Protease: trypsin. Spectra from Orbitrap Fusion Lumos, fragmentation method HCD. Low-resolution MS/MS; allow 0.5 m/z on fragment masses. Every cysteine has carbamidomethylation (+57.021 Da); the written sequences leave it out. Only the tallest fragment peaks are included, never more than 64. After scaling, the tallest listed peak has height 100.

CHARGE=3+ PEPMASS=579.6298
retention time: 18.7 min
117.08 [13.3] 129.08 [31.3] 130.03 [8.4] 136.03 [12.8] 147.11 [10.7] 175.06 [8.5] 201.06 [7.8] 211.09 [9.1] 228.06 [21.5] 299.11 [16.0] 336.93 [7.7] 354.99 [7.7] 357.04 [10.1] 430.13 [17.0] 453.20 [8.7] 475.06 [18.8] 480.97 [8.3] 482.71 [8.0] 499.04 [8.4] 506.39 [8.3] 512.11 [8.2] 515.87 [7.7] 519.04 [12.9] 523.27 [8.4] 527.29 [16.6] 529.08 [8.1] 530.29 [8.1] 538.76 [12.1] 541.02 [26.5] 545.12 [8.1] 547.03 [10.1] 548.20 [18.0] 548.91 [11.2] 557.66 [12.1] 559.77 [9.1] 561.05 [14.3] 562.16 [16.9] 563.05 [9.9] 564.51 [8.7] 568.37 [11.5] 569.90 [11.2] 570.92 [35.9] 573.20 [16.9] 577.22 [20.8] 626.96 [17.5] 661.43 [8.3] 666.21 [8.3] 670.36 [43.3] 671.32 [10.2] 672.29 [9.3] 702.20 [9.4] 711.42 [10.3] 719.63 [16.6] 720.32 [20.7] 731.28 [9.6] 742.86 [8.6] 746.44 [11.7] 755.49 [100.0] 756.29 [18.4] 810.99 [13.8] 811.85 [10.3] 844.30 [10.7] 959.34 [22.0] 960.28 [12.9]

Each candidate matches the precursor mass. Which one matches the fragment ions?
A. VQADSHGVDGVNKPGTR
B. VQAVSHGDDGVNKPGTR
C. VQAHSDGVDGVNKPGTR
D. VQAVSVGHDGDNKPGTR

Answer: D (VQAVSVGHDGDNKPGTR). Totals of matched b and y ions: 9 for A, 11 for B, 10 for C and 15 for D.

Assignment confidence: 99%
Fragment assignments:
ion	m/z
y_1	175.06
b_2-NH3	211.09
b_2	228.06
b_3	299.11
y_6++	336.93
y_4	430.13
y_10++	548.91
y_11++	577.22
y_12++	626.96
y_13++	670.36
b_15++	731.28
y_15++	755.49
y_8	844.30
y_9	959.34
y_9 isotope	960.28